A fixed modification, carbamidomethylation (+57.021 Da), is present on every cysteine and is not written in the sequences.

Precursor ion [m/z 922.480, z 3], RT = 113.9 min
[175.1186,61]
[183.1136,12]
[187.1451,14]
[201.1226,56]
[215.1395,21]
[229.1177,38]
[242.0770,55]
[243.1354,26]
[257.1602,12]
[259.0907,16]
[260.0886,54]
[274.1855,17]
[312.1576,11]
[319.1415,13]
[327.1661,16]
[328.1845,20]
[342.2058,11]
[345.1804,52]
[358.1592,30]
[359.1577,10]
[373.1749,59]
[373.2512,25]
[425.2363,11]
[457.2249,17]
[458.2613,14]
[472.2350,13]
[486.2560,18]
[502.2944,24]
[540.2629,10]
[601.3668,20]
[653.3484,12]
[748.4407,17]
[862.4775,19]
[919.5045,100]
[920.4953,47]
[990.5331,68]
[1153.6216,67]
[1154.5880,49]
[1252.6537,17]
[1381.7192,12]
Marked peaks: 175.1186 is y1; 274.1855 is y2; 373.2512 is y3; 502.2944 is y4; 601.3668 is y5; 748.4407 is y6; 862.4775 is y7; 919.5045 is y8; 990.5331 is y9; 1153.6216 is y10; 1252.6537 is y11; 1381.7192 is y12; 260.0886 is b3; 373.1749 is b4; 486.2560 is b5; 257.1602 is y2-NH3; 243.1354 is y4-NH3++; 242.0770 is b3-H2O; 458.2613 is a5; 183.1136 is internal VT-H2O; 187.1451 is internal TL-CO; 201.1226 is internal VT; 215.1395 is internal TL; 229.1177 is internal DI; 259.0907 is internal EE; 319.1415 is internal GNF; 328.1845 is internal IVD; 358.1592 is internal DLE
Best hit: GSDIIVDLEVTLEEVYAGNFVEVVR - near certain
Mods: none; Molecular formula: C124H197N29O42; Monoisotopic mass: 2764.4171 Da; Share of listed intensity explained: 78%; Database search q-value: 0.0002; Protein: DnaJ homolog subfamily B member 11 (DNAJB11, Q9UBS4); Order not shown by the fragments: G1-D3, V6-E13

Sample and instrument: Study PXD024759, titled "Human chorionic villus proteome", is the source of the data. The sample was sourced from Homo sapiens. Recorded for this sample: material: chorionic villus. Protein cleavage by trypsin. The mass spectrometer used for acquisition was Q Exactive.